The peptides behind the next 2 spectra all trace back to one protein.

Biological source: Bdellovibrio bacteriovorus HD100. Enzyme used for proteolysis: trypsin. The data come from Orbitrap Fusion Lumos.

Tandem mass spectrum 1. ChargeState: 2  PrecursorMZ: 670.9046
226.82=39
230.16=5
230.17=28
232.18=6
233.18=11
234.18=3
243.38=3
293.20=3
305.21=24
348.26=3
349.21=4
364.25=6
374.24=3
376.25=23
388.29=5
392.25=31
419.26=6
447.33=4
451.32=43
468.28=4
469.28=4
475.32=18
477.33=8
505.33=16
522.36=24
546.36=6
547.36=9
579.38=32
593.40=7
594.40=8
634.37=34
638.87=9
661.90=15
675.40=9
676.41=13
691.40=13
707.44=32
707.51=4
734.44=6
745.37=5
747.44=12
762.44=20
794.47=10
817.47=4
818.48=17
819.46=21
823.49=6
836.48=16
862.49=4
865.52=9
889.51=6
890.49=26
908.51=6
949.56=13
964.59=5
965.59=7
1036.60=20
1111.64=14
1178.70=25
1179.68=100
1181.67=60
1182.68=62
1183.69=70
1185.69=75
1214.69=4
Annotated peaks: y1 (451.32), y2 (522.36), y3 (579.38), y5 (707.44), y6 (836.48), y7 (949.56), b1 (392.25), b2 (505.33), b3 (634.37), b4 (691.40), b5 (762.44), b7 (890.49), y6-H2O (818.48), a1 (364.25), a2 (477.33), a5 (734.44), a7 (862.49), p-H2O++ (661.90), whole tag (305.21)
Matches:
  [TMTpro]-SLEGAGAK[TMTpro] (99%)
Another precursor seems to contribute: [TMTpro]-AVAEAAAK[TMTpro]/2 at m/z 669.91, with b2 (475.32), b3 (546.36), y3 (593.40), b4 (675.40), b6 (817.47)

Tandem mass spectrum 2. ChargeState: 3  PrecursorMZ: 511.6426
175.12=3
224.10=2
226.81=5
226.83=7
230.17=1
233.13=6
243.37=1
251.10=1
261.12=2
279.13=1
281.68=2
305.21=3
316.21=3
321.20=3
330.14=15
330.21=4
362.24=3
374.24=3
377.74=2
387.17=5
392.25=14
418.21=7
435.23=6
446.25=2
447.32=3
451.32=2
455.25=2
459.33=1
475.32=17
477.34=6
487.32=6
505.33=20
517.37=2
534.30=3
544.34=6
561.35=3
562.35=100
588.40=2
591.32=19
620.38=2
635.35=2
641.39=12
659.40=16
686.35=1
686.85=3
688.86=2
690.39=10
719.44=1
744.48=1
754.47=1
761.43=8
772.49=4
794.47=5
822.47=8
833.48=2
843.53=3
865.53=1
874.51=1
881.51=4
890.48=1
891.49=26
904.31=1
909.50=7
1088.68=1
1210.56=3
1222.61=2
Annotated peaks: y1 (175.12), y3 (435.23), y4 (534.30), y5 (591.32), y6 (690.39), y7 (761.43), y8 (874.51), b1 (362.24), b2 (475.32), b4 (659.40), b5 (772.49), b6 (843.53), y3-NH3 (418.21), b4-H2O (641.39), b5-H2O (754.47), a2 (447.32), whole tag (305.21)
Matches:
  [TMTpro]-GLPSLAVGVPYR (95%)

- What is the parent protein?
  Fibronectin type-III domain-containing protein (Bd3028, Q6MIW7).